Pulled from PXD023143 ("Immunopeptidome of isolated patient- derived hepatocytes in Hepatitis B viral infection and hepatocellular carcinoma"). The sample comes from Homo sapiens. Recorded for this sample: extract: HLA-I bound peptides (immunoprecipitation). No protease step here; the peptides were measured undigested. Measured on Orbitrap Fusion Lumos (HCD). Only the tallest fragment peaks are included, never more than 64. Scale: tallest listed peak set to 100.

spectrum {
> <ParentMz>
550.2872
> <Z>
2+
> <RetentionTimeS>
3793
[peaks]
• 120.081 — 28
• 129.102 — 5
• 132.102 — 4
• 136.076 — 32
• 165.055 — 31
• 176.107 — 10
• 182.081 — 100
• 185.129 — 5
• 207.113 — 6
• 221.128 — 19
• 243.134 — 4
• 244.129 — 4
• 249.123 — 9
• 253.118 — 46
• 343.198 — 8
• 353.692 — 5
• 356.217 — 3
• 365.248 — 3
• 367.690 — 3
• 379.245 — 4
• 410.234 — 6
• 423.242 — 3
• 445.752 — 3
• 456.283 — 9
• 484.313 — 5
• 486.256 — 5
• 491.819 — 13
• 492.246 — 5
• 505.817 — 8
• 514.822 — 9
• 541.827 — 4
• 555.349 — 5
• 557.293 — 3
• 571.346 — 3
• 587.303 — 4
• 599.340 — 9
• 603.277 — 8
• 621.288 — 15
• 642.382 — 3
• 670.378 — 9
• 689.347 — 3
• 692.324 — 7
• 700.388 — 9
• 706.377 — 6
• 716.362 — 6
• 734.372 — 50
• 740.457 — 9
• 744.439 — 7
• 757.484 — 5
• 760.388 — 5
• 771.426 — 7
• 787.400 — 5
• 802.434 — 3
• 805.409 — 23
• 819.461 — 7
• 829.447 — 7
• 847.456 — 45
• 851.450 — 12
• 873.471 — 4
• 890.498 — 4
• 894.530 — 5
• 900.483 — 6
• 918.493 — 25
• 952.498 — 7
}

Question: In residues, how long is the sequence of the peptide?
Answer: It contains 9 residues.

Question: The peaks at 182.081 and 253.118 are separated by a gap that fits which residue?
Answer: They sit 71.037 apart, and that matches alanine (A) (residue mass 71.037).

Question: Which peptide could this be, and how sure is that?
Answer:
1) FTDKELLAY [0.99]

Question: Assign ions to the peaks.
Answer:
120.081: imm(F)
136.076: imm(Y)
182.081: y_1
185.129: int LA
221.128: a_2
243.134: int EL
244.129: int DK
249.123: b_2
253.118: y_2
356.217: int ELL
367.690: b_6++
484.313: int KELL
486.256: int DKEL
492.246: b_4
603.277: b_5-H2O
621.288: b_5
706.377: a_6
716.362: b_6-H2O
734.372: b_6
819.461: a_7
829.447: b_7-H2O
847.456: b_7
851.450: y_7
890.498: a_8
900.483: b_8-H2O
918.493: b_8
952.498: y_8

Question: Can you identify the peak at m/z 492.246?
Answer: That peak, m/z 492.246, is b_4: the first 4 residues (FTDK), charge 1+.

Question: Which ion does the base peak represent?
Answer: You are looking at y_1 at m/z 182.081, which corresponds to the last residue (Y), charge 1+.